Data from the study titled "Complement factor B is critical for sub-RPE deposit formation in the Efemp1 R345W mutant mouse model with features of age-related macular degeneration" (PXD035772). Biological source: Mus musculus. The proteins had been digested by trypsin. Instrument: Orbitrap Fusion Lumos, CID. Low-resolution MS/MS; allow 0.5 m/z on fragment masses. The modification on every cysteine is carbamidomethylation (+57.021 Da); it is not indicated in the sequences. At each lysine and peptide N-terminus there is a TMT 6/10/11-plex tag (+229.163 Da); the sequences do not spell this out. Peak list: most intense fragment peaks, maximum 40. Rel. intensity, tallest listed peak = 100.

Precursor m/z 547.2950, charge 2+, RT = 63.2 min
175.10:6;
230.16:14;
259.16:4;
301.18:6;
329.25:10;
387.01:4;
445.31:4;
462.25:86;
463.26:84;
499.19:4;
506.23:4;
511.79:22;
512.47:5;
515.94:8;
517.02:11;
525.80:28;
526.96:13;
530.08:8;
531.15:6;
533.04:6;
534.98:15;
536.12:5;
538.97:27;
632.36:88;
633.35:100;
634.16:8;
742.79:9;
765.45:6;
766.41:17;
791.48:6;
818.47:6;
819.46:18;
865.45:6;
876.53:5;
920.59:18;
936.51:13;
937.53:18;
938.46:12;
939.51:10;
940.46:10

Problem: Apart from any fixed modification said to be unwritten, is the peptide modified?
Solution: No, nothing to report.

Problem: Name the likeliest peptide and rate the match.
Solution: VTSDWTR (confidence 0.95)

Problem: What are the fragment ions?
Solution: {"y1+": 175.10, "y3+": 462.25, "y6+": 765.45, "b1+": 329.25, "b4+": 632.36, "b5+": 818.47, "y2-NH3+": 259.16, "y3-NH3+": 445.31, "b3-H2O+": 499.19, "a1+": 301.18}

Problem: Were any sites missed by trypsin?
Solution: Zero missed sites.

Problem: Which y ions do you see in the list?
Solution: y1, y3 and y6.

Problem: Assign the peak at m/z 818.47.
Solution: m/z 818.47, ion b5+, the first 5 residues (VTSDW), charge 1+.

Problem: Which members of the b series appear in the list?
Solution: b1, b4 and b5.